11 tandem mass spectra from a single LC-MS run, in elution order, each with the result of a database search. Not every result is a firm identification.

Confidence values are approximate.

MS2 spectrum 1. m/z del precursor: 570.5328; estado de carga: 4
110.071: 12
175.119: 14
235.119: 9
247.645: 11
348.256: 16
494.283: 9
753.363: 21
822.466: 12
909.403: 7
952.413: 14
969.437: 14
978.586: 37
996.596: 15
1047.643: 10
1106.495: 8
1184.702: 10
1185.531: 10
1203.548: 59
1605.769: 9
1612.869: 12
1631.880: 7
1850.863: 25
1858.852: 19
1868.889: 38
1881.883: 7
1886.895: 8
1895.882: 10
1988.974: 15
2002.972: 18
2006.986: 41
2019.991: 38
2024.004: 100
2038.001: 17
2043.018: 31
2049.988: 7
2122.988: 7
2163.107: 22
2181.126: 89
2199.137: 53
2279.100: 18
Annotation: y1 +R 175.12, y3 +RY 494.28, y3++ 247.65, y6 +GSD 753.36, y8 +SE 969.44, y9 +H 1106.50, y10 +P 1203.55, y8-NH3 952.41, y10-H2O 1185.53, b4-H3PO4 978.59, prec 2279.10, immonium H 110.07
Best candidate: [TMTpro]-DK[TMTpro]GS[Phospho]PHSEGSDRYR
Est. probability: 0.90
Elemental formula: C80[13C]14H150N25[15N]4O34P
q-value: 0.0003
Source protein: Glutamate receptor ionotropic, NMDA 2A (Grin2a, Q00959)
Taxon: Rattus norvegicus
Stretches of unproven order: D1-S4, S7-E8, G9-D11, R12-Y13

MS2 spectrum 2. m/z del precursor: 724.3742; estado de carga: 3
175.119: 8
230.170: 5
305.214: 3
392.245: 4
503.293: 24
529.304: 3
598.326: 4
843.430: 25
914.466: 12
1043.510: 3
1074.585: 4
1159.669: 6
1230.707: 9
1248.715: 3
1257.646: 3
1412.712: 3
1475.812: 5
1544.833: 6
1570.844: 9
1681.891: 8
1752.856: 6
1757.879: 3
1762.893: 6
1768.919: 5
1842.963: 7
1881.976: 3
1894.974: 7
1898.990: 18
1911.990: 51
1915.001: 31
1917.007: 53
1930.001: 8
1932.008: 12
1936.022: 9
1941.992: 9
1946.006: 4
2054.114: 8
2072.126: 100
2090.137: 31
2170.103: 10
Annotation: y1 +R 175.12, y4 +TQV 503.29, y8 843.43, y9 +A 914.47, y10 +E 1043.51, y11 +K[TMTpro] 1475.81, b1 +[TMTpro]-S 392.25, b2 +H 529.30, b5 +S[Phospho]K[TMTpro]E 1257.65, y12-H3PO4 1544.83, y13-H3PO4 1681.89, b3-H3PO4 598.33, b5-H3PO4 1159.67, b6-H3PO4 1230.71, b10-H3PO4 1570.84, b11-NH3 1752.86, intact tag 305.21
Best candidate: [TMTpro]-SHS[Phospho]K[TMTpro]EAPGADTQVR
Est. probability: 0.99
Elemental formula: C76[13C]14H150N23[15N]4O32P
Stretches of unproven order: P7-D10, T11-V13

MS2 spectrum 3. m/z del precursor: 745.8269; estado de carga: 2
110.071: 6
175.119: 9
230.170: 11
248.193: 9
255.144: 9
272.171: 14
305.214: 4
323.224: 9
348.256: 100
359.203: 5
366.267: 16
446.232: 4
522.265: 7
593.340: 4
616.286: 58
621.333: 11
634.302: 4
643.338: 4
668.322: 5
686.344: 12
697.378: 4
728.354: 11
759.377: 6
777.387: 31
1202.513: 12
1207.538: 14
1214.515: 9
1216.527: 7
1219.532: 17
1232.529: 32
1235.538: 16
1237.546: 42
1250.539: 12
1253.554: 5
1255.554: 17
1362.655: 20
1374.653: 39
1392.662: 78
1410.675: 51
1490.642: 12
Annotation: y1 +R 175.12, y2 +P 272.17, y3 +S 359.20, y5 +PC[Carbamidomethyl] 616.29, b2 +[TMTpro]-GC[Carbamidomethyl] 522.27, b3 +V 621.33, y2-NH3 255.14, b5-H3PO4 777.39, a3 593.34, prec 1490.64, intact tag 305.21
Best candidate: [TMTpro]-GC[Carbamidomethyl]VSS[Phospho]PC[Carbamidomethyl]SPR
Est. probability: 0.80
Not ruled out: [TMTpro]-GC[Carbamidomethyl]VS[Phospho]SPC[Carbamidomethyl]SPR (prob. 0.20)
Source protein: RCG21437, isoform CRA_c (rCG_21437, A6J003)
Taxon: Rattus norvegicus

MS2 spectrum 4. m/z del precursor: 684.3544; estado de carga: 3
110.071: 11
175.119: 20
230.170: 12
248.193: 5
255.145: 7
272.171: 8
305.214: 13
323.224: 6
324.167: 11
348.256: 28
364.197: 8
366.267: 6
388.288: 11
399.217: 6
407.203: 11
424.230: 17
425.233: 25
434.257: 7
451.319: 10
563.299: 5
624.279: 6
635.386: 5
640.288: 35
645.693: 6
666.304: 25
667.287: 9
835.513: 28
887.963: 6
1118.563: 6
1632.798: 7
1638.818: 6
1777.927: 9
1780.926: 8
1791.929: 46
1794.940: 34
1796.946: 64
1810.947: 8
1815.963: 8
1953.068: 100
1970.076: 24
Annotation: y1 +R 175.12, y4 +PMK[TMTpro] 835.51, b1 +[TMTpro]-E 434.26, b2 +E 563.30, b8-H3PO4 1118.56, intact tag 305.21
Best candidate: [TMTpro]-EEASQTVS[Phospho]PMK[TMTpro]R
Est. probability: 0.50
Not ruled out: [TMTpro]-EEAS[Phospho]QTVSPMK[TMTpro]R (prob. 0.30); [TMTpro]-EEASQT[Phospho]VSPMK[TMTpro]R (prob. 0.10)

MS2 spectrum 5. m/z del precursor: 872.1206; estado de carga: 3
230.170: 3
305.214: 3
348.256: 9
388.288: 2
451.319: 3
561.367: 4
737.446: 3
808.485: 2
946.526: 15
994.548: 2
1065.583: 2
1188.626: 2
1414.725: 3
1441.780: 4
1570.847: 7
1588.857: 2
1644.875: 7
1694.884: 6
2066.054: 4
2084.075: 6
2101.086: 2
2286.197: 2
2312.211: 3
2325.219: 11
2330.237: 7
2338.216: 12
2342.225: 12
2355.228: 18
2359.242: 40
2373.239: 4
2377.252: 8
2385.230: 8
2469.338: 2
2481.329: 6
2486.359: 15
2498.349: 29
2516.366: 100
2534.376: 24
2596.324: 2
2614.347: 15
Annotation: y1 +K[TMTpro] 451.32, b5 946.53, b8 +GQG 1188.63, b10 +PR 1441.78, y12-H3PO4 1570.85, b13-H3PO4 1694.88, b16-H3PO4 2066.05, prec 2614.35, intact tag 305.21
Best candidate: [TMTpro]-IRQEDGQGPRPSS[Phospho]IEEK[TMTpro]
Est. probability: 0.50
Not ruled out: [TMTpro]-IRQEDGQGPRPS[Phospho]SIEEK[TMTpro] (prob. 0.40)
Source protein: Caskin-1 (Caskin1, Q8VHK2)
Taxon: Rattus norvegicus

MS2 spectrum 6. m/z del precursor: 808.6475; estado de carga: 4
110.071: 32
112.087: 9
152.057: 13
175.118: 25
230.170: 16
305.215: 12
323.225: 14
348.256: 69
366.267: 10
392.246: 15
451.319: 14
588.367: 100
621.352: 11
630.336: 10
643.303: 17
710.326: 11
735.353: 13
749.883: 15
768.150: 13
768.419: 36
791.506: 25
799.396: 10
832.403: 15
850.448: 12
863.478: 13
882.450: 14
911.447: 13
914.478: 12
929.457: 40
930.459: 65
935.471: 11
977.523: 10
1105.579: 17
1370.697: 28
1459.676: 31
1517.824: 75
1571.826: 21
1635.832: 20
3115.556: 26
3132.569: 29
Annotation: y1 +R 175.12, y4 +PSK[TMTpro] 791.51, b1 +[TMTpro]-S 392.25, b3 +TQ 621.35, b5 +LE 863.48, b6 +N 977.52, b7 +Q 1105.58, b9 +HQ 1370.70, b11++ +GA 749.88, y12-H3PO4 1635.83, y14-H3PO4++ 882.45, immonium H 110.07, immonium R-NH3 112.09, intact tag 305.22
Best candidate: [TMTpro]-STQLENQHQGAPDTSDLM[Oxidation]S[Phospho]PSK[TMTpro]R
Est. probability: 0.70
Not ruled out: [TMTpro]-STQLENQHQGAPDTS[Phospho]DLM[Oxidation]SPSK[TMTpro]R (prob. 0.10); [TMTpro]-STQLENQHQGAPDT[Phospho]SDLM[Oxidation]SPSK[TMTpro]R (prob. 0.05)
Source protein: Integrator complex subunit 10 (Ints10, A0ABK0M081)
Taxon: Rattus norvegicus

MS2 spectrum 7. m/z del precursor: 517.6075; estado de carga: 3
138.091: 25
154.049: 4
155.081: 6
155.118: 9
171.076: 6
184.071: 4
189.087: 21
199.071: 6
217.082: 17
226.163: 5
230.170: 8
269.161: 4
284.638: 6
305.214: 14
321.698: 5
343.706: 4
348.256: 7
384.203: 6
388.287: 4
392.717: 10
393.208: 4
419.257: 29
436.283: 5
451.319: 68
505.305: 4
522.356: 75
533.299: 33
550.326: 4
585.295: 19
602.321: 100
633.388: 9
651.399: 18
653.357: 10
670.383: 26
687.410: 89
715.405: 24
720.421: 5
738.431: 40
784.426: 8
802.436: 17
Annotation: y1 +K[TMTpro] 451.32, y1++ 226.16, y2 +A 522.36, y3 +E 651.40, y4 +S 738.43, b1 +[TMTpro]-N 419.26, b2 +N 533.30, y3-H2O 633.39, y4-H2O 720.42, b3-H3PO4 602.32, b4-H3PO4 715.41, b5-H3PO4 802.44, a2 505.31, internal SE-CO 189.09, internal SE-H2O 199.07, internal SE 217.08, intact tag 305.21
Best candidate: [TMTpro]-NNS[Phospho]ISEAK[TMTpro]
Est. probability: 0.99
Elemental formula: C50[13C]14H110N13[15N]4O24P
Source protein: 1-phosphatidylinositol 4,5-bisphosphate phosphodiesterase beta-3 (Plcb3, Q99JE6)
Taxon: Rattus norvegicus
Stretches of unproven order: S3-I4

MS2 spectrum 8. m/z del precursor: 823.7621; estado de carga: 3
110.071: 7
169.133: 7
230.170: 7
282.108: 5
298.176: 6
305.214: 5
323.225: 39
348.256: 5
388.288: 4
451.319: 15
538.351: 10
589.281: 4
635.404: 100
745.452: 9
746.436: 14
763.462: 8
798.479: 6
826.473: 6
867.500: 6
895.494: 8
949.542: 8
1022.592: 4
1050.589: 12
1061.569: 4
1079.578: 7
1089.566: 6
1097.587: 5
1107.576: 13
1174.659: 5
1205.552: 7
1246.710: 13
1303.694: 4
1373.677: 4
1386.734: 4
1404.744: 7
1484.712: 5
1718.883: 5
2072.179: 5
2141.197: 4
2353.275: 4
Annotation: y1 +K[TMTpro] 451.32, y2 +S 538.35, y3 +P 635.40, y4 +Q 763.46, y5 +W 949.54, y6 +T 1050.59, y8 +PV 1246.71, y4-H2O 745.45, y4-NH3 746.44, b8-H2O 1205.55, internal PIS 298.18, immonium H 110.07, intact tag 305.21
Best candidate: [TMTpro]-ETS[Phospho]PISSHPVTWQPSK[TMTpro]
Est. probability: 0.70
Not ruled out: [TMTpro]-ET[Phospho]SPISSHPVTWQPSK[TMTpro] (prob. 0.10); [TMTpro]-ETSPIS[Phospho]SHPVTWQPSK[TMTpro] (prob. 0.05); another sequence or form (prob. 0.15)
Source protein: Regulating synaptic membrane exocytosis protein 1 (Rims1, Q9JIR4)
Taxon: Rattus norvegicus

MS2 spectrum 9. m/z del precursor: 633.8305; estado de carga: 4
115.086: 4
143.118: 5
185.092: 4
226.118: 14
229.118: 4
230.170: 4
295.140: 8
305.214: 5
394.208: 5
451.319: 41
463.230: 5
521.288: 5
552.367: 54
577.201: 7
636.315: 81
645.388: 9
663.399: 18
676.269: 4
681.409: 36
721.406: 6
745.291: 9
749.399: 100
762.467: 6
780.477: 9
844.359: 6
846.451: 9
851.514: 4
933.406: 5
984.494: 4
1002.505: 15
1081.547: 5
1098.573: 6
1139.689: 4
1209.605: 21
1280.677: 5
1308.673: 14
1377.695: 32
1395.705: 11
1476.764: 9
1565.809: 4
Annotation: y1 +K[TMTpro] 451.32, y2 +T 552.37, y3 +E 681.41, y4 +V 780.48, y5 +A 851.51, b2 +[TMTpro]-SE 521.29, b3 +D 636.32, b4 +L 749.40, b5 +P 846.45, y3-H2O 663.40, y4-H2O 762.47, b7-H3PO4 1002.51, a4 721.41, internal PS 185.09, internal PQ 226.12, internal DL 229.12, internal PSS[Phospho]PQ 577.20, internal PSS[Phospho]PQV 676.27, intact tag 305.21
Best candidate: [TMTpro]-SEDLPSS[Phospho]PQVSVAAVETK[TMTpro]
Est. probability: 0.70
Not ruled out: [TMTpro]-SEDLPS[Phospho]SPQVSVAAVETK[TMTpro] (prob. 0.20); [TMTpro]-SEDLPSSPQVS[Phospho]VAAVETK[TMTpro] (prob. 0.05)
Source protein: TP53-binding protein 1 (Tp53bp1, F1M842)
Taxon: Rattus norvegicus

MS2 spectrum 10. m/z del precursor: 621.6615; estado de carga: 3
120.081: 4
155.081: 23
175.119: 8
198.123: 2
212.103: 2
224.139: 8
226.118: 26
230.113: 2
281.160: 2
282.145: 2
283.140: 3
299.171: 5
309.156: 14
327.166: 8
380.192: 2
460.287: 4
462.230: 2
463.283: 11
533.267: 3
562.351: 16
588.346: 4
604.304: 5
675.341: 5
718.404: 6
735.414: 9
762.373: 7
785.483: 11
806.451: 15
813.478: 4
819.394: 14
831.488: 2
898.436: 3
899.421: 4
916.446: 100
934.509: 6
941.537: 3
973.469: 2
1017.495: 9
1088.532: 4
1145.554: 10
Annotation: y1 +R 175.12, y4 +TLA 460.29, y5 +Q 588.35, y6 +F 735.41, y7 +A 806.45, y8 +Q 934.51, b2 +[TMTpro]-SA 463.28, b3 +V 562.35, b5-H3PO4 718.40, b6-H3PO4 831.49, immonium F 120.08
Best candidate: [TMTpro]-SAVSS[Phospho]LQAFQTLAR
Est. probability: 0.60
Not ruled out: [TMTpro]-SAVS[Phospho]SLQAFQTLAR (prob. 0.40)

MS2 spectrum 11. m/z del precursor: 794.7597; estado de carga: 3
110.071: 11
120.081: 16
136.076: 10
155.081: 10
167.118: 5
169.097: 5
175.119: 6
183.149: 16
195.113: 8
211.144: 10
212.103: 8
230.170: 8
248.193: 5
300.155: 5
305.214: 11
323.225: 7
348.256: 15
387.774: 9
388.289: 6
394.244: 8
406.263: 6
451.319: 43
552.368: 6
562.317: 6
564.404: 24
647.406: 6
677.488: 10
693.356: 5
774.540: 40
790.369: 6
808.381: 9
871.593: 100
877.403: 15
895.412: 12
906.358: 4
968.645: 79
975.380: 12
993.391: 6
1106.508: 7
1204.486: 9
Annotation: y1 +K[TMTpro] 451.32, y2 +L 564.40, y3 +L 677.49, y4 +P 774.54, y4++ 387.77, y5 +P 871.59, y6 +P 968.65, b1 +[TMTpro]-T 406.26, b5 906.36, b6 +S 993.39, b9 +PGG 1204.49, b3-H3PO4 562.32, b4-H3PO4 693.36, b5-H3PO4 808.38, b6-H3PO4 895.41, b6-H2O 975.38, b9-H3PO4 1106.51, internal PG 155.08, internal PP-CO 167.12, internal PL-CO 183.15, internal PP 195.11, internal PL 211.14, internal PGG 212.10, intact tag 305.21
Best candidate: [TMTpro]-TSS[Phospho]MDSPGGPLPPPLLK[TMTpro]
Est. probability: 0.50
Not ruled out: [TMTpro]-TS[Phospho]SMDSPGGPLPPPLLK[TMTpro] (prob. 0.45)
Source protein: Amyloid-beta A4 precursor protein-binding family B member 3 (Apbb3, O35827)
Taxon: Rattus norvegicus

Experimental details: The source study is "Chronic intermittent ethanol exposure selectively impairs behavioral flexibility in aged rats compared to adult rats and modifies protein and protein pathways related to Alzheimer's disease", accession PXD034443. The sample derives from Rattus norvegicus. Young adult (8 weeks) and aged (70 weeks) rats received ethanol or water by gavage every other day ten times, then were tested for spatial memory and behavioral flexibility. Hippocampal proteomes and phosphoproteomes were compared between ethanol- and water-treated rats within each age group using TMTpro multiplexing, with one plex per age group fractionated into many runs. Sample conditions: material: hippocampus; time: aged (70 weeks old at start); extract: phosphopeptide enrichment; tmt mix: ethanol gavage and water gavage rats; fraction: 5. Cleavage enzyme: trypsin. Instrument for these spectra: Q Exactive HF.